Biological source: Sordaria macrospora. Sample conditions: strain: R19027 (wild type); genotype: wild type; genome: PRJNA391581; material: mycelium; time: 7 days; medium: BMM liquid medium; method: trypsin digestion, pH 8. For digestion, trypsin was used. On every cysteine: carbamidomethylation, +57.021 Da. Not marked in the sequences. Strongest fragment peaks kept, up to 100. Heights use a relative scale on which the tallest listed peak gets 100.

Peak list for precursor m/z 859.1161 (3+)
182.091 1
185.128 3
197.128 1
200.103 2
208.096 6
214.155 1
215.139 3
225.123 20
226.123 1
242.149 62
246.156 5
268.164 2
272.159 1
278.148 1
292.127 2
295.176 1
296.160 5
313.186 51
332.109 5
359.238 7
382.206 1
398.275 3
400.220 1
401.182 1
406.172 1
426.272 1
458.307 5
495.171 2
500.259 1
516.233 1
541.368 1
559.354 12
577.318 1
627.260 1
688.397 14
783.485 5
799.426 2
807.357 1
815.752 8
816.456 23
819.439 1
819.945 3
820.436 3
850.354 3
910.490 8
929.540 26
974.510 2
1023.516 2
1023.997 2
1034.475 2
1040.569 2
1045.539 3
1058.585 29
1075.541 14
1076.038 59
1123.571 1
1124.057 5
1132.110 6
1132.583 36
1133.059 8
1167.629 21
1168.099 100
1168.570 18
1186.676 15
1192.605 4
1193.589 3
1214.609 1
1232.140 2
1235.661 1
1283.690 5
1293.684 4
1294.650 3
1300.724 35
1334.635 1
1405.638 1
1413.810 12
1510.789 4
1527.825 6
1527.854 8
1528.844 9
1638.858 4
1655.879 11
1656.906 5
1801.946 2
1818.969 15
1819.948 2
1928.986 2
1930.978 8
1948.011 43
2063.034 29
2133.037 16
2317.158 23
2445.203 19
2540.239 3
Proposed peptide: LQALSDEYQNLNKELQETVLAR 0.99
Mods: none | Molecular formula: C111H183N31O39 | Calculated monoisotopic mass: 2574.3289 Da | Explained intensity: 60% | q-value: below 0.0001 | Protein match: Prefoldin subunit 6 (SMACR_07469, A0A8S8ZHB4) | Neutral mass: 2574.326 Da | Stretches of unproven order: L1-Q2, Y8-Q9, A21-R22
Peaks accounted for: internal AL at 185.13 | internal QA at 200.10 | a2 at 214.16 | b2-NH3 at 225.12 | b2 at 242.15 | y2 at 246.16 | internal ALS at 272.16 | internal YQ at 292.13 | b3-H2O at 295.18 | b3-NH3 at 296.16 | b3 at 313.19 | internal SDE at 332.11 | y3 at 359.24 | a4 at 398.28 | y7-NH3++ at 400.22 | internal YQN at 406.17 | b4 at 426.27 | y4 at 458.31 | internal SDEY at 495.17 | y5 at 559.35 | y6 at 688.40 | y7-NH3 at 799.43 | y7 at 816.46 | y14-NH3++ at 819.95 | y8 at 929.54 | y16++ at 974.51 | y17-NH3++ at 1023.52 | y9-H2O at 1040.57 | y9 at 1058.59 | y18++ at 1075.54 | y19-NH3++ at 1123.57 | y10 at 1186.68 | b21-NH3++ at 1192.61 | y11-NH3 at 1283.69 | y11 at 1300.72 | y12 at 1413.81 | y13 at 1527.85 | y13 M+1 at 1528.84 | y15-NH3 at 1801.95 | y15 at 1818.97 | y16-NH3 at 1930.98 | y16 at 1948.01 | y17 at 2063.03 | y18-NH3 at 2133.04 | y20-NH3 at 2317.16 | y21-NH3 at 2445.20